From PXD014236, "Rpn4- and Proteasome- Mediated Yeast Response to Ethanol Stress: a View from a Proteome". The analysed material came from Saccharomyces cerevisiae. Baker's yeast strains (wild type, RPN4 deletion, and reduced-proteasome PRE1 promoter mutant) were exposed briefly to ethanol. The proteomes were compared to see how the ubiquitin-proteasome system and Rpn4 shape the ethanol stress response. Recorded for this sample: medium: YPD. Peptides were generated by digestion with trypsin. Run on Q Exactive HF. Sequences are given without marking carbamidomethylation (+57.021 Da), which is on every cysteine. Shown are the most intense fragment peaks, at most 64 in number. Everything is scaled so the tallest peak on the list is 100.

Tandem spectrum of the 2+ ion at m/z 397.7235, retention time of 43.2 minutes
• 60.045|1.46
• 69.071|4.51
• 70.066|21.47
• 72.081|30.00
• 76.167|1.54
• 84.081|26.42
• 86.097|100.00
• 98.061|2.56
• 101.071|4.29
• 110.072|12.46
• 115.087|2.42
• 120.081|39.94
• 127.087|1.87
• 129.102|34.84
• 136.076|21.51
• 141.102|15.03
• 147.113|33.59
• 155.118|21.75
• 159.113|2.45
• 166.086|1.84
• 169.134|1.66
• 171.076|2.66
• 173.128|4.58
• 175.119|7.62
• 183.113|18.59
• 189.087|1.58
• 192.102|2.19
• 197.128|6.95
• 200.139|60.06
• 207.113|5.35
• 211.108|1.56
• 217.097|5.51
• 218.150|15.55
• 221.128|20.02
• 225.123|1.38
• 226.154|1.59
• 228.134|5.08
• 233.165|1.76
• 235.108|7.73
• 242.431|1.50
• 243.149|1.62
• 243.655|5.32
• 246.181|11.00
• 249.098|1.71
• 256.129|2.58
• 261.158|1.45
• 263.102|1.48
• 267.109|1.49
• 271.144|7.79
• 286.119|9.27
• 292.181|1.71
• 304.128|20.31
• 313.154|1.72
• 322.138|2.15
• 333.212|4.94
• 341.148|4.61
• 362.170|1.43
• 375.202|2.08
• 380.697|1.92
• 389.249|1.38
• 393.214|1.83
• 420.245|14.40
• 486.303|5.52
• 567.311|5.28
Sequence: NIFSSVK (prob. 0.55)
Fragment assignments:
mz,ion
60.045,imm(S)
72.081,imm(V)
84.081,imm(K-NH3)
86.097,imm(L/I)
120.081,imm(F)
129.102,y1-H2O
147.113,y1
200.139,a2
207.113,int FS-CO
211.108,b2-NH3
217.097,int FS-H2O
228.134,b2
233.165,int IF-CO
235.108,int FS
246.181,y2
261.158,int IF
304.128,int FSS-H2O
322.138,int FSS
333.212,y3
375.202,b3
420.245,y4
567.311,y5